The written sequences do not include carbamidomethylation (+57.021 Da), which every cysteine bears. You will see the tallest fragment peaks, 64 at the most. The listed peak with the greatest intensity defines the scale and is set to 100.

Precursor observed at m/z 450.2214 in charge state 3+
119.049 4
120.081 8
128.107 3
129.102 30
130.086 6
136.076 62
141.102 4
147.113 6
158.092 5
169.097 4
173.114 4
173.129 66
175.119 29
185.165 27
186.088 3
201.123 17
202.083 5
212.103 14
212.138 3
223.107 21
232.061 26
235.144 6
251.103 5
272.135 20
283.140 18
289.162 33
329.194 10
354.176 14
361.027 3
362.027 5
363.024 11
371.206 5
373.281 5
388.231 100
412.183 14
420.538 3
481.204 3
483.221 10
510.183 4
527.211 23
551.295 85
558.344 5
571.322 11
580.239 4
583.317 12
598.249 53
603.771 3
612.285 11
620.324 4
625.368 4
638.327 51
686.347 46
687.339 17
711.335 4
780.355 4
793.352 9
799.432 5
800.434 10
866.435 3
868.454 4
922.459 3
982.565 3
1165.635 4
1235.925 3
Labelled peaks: 175.12 (y1 +R), 289.16 (y2 +N), 388.23 (y3 +V), 551.30 (y4 +Y), 638.33 (y5 +S), 866.44 (y7 +DL), 169.10 (b2 +AP), 283.14 (b3 +N), 354.18 (b4 +A), 483.22 (b5 +E), 598.25 (b6 +D), 711.34 (b7 +L), 158.09 (y1-NH3), 272.14 (y2-NH3), 371.21 (y3-NH3), 620.32 (y5-H2O), 580.24 (b6-H2O), 780.36 (b8-H2O), 141.10 (a2), 173.13 (LS-CO internal), 186.09 (NA internal), 201.12 (LS internal), 212.10 (PN internal), 223.11 (SY-CO internal), 251.10 (SY internal), 412.18 (PNAE internal), 527.21 (PNAED internal), 136.08 (imm Y)
Top candidate: APNAEDLSYVNR
Estimated confidence: confident, 99%
Mods: none | Molecular formula: C57H89N17O21 | Calculated monoisotopic mass: 1347.6419 Da | Precursor mass error: +0.4 ppm | Matched intensity: 68% | Bonds covered: 10 of 11 | Protein: Putative nuclease HARBI1 (HARBI1, Q96MB7) | Location: 157-168 | Species: Homo sapiens | Residues whose order the peaks leave open: A1-P2

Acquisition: The specimen is from Homo sapiens. Proteins were subjected to digestion with trypsin. Fragmentation was carried out by HCD.